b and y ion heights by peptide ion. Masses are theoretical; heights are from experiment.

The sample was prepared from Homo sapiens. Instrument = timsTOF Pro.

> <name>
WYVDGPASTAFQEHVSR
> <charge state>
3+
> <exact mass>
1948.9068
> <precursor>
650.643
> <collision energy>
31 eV
262.151  54.2 y2
361.219  77.4 y3
449.218  100.0 b3
498.278  58.7 y4
564.245  36.7 b4
581.286  32.8 y10++
616.805  85.9 y11++
621.267  55.4 b5
627.321  32.2 y5
665.331  84.2 y12++
693.842  59.3 y13++
718.320  36.2 b6
751.355  70.6 y14++
755.379  44.1 y6
789.357  33.9 b7
800.889  64.4 y15++
902.448  63.8 y7
973.485  44.1 y8
1074.533  18.6 y9
1161.565  52.5 y10

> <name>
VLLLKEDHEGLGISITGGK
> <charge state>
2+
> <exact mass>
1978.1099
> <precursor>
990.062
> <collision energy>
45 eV
326.244  79.6 b3
362.203  100.0 y4
439.328  62.8 b4
562.320  45.1 y6
696.465  91.2 b6
902.531  69.9 y10
1168.632  48.7 y12
1504.837  26.5 b14

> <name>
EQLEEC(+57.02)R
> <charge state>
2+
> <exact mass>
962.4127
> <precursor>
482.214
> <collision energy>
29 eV
335.150  64.7 y2
464.192  30.0 y3
593.235  48.2 y4
706.319  100.0 y5
834.377  77.6 y6

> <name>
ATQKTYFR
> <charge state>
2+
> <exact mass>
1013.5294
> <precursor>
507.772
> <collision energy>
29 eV
322.187  100.0 y2
429.246  43.4 b4
485.251  45.0 y3
530.293  46.7 b5
586.298  11.0 y4
840.425  31.3 b7
842.452  78.6 y6
943.500  38.5 y7

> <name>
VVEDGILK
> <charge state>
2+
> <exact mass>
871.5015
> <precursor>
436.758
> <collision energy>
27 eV
260.197  42.3 y2
373.281  7.2 y3
430.302  26.8 y4
500.235  7.3 b5
545.329  58.2 y5
613.319  10.5 b6
674.372  100.0 y6
773.440  38.0 y7

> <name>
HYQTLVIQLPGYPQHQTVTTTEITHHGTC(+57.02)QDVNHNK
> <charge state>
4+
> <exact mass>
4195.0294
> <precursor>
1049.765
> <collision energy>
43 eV
655.289  46.2 y11++
742.388  39.5 b6
855.472  22.4 b7
983.531  40.9 b8
1014.442  21.4 y8
1052.552  4.3 b18++
1096.615  100.0 b9
1147.035  28.1 y20++
1279.594  53.3 y22++
1413.753  10.5 b12
1550.718  72.9 y27++

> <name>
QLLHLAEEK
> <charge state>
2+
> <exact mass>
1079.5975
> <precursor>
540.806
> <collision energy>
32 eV
242.150  35.0 b2
276.155  22.7 y2
355.234  24.0 b3
405.198  26.3 y3
476.235  43.2 y4
492.293  6.4 b4
589.319  100.0 y5
605.377  18.5 b5
676.414  18.3 b6
726.378  68.2 y6
805.457  9.6 b7
839.462  12.8 y7
952.546  16.9 y8

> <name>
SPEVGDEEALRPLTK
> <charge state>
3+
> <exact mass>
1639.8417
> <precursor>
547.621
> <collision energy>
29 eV
248.160  65.4 y2
314.135  44.5 b3
413.203  24.2 b4
458.297  53.3 y4
464.285  61.0 y8++
528.806  22.0 y9++
585.251  39.0 b6
586.320  95.6 y10++
614.398  100.0 y5
614.830  32.4 y11++
664.364  72.0 y12++
697.352  45.0 b13++
727.482  35.7 y6
728.886  49.4 y13++
777.412  63.2 y14++
798.520  98.3 y7
843.337  47.8 b8
927.562  74.7 y8
1171.632  21.4 y10
1228.653  17.6 y11
1327.722  65.9 y12

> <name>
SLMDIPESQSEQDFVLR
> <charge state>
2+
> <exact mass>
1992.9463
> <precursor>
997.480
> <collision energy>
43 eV
288.203  45.5 y2
447.191  55.2 b4
560.275  56.0 b5
777.425  74.8 y6
873.402  16.1 b8
906.468  51.0 y7
1001.461  34.3 b9
1208.591  6.3 y10
1337.633  16.1 y11
1434.686  100.0 y12